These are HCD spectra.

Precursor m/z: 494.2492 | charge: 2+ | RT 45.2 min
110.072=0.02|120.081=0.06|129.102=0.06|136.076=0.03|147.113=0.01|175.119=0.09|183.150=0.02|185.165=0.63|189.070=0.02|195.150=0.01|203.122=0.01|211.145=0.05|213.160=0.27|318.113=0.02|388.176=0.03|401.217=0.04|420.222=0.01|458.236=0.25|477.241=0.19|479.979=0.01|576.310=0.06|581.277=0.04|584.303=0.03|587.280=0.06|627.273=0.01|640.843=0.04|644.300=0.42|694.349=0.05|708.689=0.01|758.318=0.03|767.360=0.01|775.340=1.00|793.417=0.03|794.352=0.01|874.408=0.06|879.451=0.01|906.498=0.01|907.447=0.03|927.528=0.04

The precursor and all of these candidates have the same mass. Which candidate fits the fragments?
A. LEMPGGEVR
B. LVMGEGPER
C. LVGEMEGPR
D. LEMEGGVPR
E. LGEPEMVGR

It is B, LVMGEGPER. Count of matched b and y ions: 2 for A, 9 for B, 6 for C, 2 for D and 2 for E.

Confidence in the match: confident, 99%
Fragment matches:
* 175.119 = y1
* 185.165 = a2
* 189.070 = int MG
* 195.150 = b2-H2O
* 213.160 = b2
* 318.113 = int MGE
* 388.176 = y7 2+
* 401.217 = b4
* 458.236 = y4
* 587.280 = b6
* 627.273 = y6-NH3
* 644.300 = y6
* 758.318 = y7-NH3
* 775.340 = y7
* 874.408 = y8